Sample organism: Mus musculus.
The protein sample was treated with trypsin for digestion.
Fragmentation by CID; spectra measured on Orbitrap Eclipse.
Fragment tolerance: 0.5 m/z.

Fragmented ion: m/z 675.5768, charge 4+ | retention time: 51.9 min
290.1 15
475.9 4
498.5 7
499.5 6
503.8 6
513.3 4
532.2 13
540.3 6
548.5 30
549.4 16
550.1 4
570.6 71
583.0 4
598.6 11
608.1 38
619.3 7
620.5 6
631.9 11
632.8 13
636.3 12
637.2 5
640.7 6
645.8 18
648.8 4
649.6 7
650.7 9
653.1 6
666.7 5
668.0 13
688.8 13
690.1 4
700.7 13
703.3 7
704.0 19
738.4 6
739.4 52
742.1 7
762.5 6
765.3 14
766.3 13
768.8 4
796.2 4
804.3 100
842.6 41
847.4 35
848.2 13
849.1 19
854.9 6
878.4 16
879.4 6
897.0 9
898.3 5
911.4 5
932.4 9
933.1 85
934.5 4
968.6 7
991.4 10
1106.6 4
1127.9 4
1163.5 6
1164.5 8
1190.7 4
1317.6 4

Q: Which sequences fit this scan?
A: [TMTpro]-VNK[TMTpro]EC[Carbamidomethyl]C[Carbamidomethyl]HGDLLEC[Carbamidomethyl]ADDR
Certainty: firm, 99%

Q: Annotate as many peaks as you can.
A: {"y2": 290.1, "y5": 636.3, "y6": 765.3, "y7": 878.4, "y8": 991.4, "y9": 1106.6, "y10": 1163.5, "y11^2": 650.7, "b5^2": 620.5, "b6^2": 700.7, "b8^3": 532.2, "b9^2": 854.9, "b9^3": 570.6, "b10^2": 911.4, "b10^3": 608.1, "b11^3": 645.8, "b12^3": 688.8, "b15^3": 804.3, "b16^3": 842.6, "y5-NH3": 619.3, "y5 M+1": 637.2, "y7 M+1": 879.4}

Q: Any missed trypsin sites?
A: The count is 1, after K3.

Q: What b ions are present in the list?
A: b5, b6, b8, b9, b10, b11, b12, b15 and b16.

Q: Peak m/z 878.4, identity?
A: For m/z 878.4, the assignment is y7: the last 7 residues (LECADDR), charge 1+.